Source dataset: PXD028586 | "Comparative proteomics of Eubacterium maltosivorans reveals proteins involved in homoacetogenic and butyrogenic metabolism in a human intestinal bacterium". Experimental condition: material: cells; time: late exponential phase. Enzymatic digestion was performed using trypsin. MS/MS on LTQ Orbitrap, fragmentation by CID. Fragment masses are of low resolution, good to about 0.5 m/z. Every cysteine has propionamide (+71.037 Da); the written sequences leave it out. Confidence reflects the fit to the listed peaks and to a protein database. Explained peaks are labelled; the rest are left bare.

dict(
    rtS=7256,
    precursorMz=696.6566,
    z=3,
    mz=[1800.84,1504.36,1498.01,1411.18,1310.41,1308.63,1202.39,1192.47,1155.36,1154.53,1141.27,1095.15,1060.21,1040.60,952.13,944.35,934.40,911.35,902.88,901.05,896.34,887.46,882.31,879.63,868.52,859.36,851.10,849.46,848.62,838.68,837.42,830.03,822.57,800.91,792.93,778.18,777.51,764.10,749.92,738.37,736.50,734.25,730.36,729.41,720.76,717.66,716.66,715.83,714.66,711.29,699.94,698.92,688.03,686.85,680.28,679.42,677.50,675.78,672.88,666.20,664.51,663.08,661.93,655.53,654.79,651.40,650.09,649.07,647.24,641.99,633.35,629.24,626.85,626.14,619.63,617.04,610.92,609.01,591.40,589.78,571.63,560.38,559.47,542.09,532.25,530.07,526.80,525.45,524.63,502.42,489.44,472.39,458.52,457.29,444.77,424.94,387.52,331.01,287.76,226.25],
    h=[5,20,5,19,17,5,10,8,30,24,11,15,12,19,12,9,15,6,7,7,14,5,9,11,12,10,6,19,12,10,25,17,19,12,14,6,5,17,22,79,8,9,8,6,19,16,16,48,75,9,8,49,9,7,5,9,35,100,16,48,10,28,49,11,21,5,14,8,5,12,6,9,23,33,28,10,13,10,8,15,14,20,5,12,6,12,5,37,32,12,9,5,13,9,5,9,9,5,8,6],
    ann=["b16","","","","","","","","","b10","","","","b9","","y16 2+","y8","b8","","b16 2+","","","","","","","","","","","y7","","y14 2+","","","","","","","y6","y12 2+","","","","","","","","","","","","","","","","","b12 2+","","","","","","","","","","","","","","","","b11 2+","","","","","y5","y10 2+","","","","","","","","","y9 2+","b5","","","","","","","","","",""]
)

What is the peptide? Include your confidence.
1. SIEDGDFFENPVFMDGIR (99%)

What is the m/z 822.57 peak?
m/z 822.57, ion y14 2+, the last 14 residues (GDFFENPVFMDGIR), charge 2+.

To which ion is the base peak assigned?
The ion b12 2+ accounts for m/z 675.78: the first 12 residues (SIEDGDFFENPV), charge 2+.